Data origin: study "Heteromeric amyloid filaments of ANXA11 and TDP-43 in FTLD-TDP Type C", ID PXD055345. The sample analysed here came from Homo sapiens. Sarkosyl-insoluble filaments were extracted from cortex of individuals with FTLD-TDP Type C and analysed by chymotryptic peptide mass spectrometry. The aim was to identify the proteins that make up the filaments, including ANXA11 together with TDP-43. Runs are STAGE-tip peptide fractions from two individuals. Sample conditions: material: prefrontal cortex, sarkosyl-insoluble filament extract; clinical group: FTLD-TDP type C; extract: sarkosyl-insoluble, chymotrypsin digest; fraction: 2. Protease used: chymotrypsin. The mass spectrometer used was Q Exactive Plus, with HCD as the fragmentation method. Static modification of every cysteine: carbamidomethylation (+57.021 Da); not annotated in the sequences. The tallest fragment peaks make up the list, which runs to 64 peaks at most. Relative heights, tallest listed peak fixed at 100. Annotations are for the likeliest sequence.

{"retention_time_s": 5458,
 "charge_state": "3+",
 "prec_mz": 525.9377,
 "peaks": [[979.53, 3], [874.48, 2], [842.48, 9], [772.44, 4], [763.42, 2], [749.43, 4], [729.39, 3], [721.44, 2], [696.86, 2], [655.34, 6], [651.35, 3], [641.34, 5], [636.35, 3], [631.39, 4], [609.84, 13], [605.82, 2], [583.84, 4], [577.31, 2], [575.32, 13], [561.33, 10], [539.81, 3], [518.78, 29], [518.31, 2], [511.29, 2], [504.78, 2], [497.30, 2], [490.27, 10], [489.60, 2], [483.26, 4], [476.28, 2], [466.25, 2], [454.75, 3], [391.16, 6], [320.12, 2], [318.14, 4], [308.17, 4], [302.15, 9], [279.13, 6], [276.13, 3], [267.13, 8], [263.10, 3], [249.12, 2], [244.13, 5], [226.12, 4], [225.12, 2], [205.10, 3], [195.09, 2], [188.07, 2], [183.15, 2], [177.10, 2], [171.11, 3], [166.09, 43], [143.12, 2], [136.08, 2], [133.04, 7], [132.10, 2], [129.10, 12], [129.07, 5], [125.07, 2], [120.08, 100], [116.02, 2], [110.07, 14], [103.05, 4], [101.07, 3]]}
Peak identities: y1 (166.09); y2 (267.13); b2 (129.07); b3 (276.13); b4 (391.16); b7 (729.39); b8 (842.48); b9 (979.53); b9^2+ (490.27); b10^2+ (518.78); b11^2+ (575.32); b12^2+ (655.34); y2-H2O (249.12); b13-H2O^2+ (696.86); a2 (101.07); int GL-CO (143.12); int GL (171.11); int GF-CO (177.10); int HG (195.09); int GF (205.10); int DK (244.13); int FD (263.10); int LHG (308.17); int GFD (320.12); int PILHG (518.31); int PILHGL (631.39); imm H (110.07); imm F (120.08); imm C(cam) (133.04)
Candidate sequences:
1. AGFDKPILHGLCTF 99%
Mods: only the fixed ones
Calculated mass: 1574.7915 Da
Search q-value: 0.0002
Source protein: Peroxisomal multifunctional enzyme type 2 (HSD17B4, P51659)
Protein positions: 524-537
Protein's organism: Homo sapiens
Observed mass: 1574.791 Da